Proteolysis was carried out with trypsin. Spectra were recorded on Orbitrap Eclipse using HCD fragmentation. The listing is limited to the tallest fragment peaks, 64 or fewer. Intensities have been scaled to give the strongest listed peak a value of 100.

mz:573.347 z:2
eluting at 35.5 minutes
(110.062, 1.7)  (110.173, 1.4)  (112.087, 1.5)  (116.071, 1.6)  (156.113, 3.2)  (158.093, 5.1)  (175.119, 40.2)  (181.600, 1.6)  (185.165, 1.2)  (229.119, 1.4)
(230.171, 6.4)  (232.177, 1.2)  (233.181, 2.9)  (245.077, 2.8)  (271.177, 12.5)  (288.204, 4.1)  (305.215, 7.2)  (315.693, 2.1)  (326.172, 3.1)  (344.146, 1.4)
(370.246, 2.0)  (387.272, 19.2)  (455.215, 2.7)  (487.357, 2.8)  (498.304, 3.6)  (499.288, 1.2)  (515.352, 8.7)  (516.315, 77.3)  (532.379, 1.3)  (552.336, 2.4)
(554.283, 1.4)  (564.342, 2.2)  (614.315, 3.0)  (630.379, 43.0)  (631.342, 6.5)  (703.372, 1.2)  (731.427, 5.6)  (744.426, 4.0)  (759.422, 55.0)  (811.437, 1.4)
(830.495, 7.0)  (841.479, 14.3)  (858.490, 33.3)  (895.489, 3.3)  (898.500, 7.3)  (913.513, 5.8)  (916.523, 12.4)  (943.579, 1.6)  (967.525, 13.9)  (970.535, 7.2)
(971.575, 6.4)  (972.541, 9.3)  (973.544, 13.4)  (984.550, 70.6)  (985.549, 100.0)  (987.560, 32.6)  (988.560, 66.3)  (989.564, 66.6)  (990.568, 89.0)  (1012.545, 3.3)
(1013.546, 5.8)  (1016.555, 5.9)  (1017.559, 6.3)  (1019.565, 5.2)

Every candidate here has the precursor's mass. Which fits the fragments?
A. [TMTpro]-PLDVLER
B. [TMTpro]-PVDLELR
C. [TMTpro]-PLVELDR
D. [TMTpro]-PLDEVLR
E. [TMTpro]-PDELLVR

Pick D, [TMTpro]-PLDEVLR.

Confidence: 99%
Explained peaks: 112.087 is imm. R-NH3, 158.093 is y1-NH3, 175.119 is y1, 271.177 is y2-NH3, 288.204 is y2, 305.215 is intact tag, 344.146 is DEV internal, 370.246 is y3-NH3, 387.272 is y3, 487.357 is a2, 498.304 is y4-H2O, 499.288 is y4-NH3, 515.352 is b2, 516.315 is y4, 564.342 is precursor-H2O++, 614.315 is y5-NH3, 630.379 is b3, 631.342 is y5, 731.427 is a4, 744.426 is y6, 759.422 is b4, 830.495 is a5, 858.490 is b5, 943.579 is a6, 971.575 is b6